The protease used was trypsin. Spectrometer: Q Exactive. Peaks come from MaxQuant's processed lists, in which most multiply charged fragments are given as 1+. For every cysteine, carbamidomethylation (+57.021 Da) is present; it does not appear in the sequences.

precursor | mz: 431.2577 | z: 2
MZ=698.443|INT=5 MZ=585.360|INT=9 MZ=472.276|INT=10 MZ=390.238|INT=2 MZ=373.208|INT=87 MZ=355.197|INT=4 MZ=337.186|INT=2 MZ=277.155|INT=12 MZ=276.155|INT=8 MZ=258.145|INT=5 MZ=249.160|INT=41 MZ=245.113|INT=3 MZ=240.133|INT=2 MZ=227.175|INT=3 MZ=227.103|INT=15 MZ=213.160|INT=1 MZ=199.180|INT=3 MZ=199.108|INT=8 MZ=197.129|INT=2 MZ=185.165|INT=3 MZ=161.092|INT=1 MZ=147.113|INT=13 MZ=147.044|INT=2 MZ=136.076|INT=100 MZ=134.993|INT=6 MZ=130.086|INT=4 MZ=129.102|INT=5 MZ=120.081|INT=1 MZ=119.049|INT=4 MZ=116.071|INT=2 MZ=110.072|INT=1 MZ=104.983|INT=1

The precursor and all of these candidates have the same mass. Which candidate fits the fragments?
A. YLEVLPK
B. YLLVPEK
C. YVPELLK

Select B (YLLVPEK). How many b and y ions match? 4 for A, 8 for B and 2 for C.

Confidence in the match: 99%
Fragment annotation:
mz,ion
129.102,y1-H2O
130.086,y1-NH3
136.076,immonium Y
147.113,y1
185.165,internal LV-CO
197.129,internal VP
199.108,internal PE-CO
199.180,internal LL-CO
213.160,internal LV
227.103,internal PE
227.175,internal LL
249.160,a2
258.145,y2-H2O
276.155,y2
277.155,b2
355.197,y3-H2O
373.208,y3
390.238,b3
472.276,y4
585.360,y5
698.443,y6